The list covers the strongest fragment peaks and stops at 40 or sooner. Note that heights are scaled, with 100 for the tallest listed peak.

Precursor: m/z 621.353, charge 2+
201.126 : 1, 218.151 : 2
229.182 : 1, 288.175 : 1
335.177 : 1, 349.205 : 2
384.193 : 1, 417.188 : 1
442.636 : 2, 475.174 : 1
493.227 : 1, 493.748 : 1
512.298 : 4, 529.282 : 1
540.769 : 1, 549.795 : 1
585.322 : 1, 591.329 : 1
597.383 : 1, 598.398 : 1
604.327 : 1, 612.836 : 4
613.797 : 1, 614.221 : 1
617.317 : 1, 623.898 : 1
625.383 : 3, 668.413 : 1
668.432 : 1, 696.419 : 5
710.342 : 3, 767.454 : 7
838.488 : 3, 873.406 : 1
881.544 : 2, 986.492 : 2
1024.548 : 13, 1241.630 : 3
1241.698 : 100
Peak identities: {"218.151": "y2 +AK", "617.317": "y7", "512.298": "b5", "625.383": "b6 +L", "696.419": "b7 +A", "767.454": "b8 +A", "838.488": "b9 +A", "1024.548": "b11 +AD", "201.126": "y2-NH3", "597.383": "a6", "612.836": "p-NH3 2+", "1241.698": "p"}
Peptide matches:
1. RVAGQLAAAADAK - very high
Explained intensity: 80%
From protein: Zinc-finger pilus regulatory protein ZitP (zitP, A0A0H3CAB7)
Protein's organism: Caulobacter vibrioides
Neutral mass: 1240.691 Da

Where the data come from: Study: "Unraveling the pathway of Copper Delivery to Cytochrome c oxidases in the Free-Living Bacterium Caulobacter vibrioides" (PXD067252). Sample source (organism): Caulobacter vibrioides NA1000. The study examines how Caulobacter vibrioides delivers copper to its aa3-type and cbb3-type cytochrome c oxidases, including the roles of the FixI ATPase, the PccA chaperone, CtaG and the outer membrane receptor TccA. Label-free proteomics compared whole-cell proteomes of wild type and Cu-trafficking or oxidase mutants, and of cells grown aerobically or microaerobically in PYE medium. Conditions of this sample: strain: NA1000; material: whole cells. Protease: trypsin. The experiment used timsTOF Pro as its mass spectrometer.